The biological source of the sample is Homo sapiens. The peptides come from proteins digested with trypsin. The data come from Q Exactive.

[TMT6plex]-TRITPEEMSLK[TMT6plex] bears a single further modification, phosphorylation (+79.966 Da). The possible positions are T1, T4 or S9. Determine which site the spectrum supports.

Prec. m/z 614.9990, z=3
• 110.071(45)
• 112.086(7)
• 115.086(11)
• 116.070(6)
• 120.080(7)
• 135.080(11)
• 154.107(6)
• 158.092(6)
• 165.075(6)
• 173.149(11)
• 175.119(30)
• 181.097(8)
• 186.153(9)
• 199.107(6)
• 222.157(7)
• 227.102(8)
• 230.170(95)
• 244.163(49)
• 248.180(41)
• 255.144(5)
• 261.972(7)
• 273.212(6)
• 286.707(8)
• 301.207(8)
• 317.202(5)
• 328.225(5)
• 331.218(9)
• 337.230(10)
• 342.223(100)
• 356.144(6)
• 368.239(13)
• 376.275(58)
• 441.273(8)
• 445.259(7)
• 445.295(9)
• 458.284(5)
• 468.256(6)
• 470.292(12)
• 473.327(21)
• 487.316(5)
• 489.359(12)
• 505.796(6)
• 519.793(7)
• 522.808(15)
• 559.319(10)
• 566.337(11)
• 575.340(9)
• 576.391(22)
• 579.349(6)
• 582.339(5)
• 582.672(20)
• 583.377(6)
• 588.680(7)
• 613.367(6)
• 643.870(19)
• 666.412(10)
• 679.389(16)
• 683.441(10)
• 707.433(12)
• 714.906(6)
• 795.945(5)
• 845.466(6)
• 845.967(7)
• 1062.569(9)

The modified site is T4, giving [TMT6plex]-TRIT[Phospho]PEEMSLK[TMT6plex]. With the modification on T4 there is a fit to b2++ at 244.163, b1 at 331.218 and b2 at 487.316; with it on T1 there is not. The fragment evidence, y3 at 576.391, y4 at 707.433 and y7 at 1062.569, agrees with T4 but not with S9.

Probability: 99%
Fragment ions: y1 +K[TMT6plex] 376.275, y2 +L 489.359, y3 +S 576.391, y4 +M 707.433, y7 +PEE 1062.569, b1 +[TMT6plex]-T 331.218, b2 +R 487.316, b2++ 244.163, b2-NH3 470.292, b3-NH3 583.377, b4-H3PO4 683.441, b4-H3PO4++ 342.223, b7-H3PO4++ 519.793, parent-H3PO4+++ 582.339, internal-PEE 356.144, imm. R-NH3 112.086, tag ion 230.170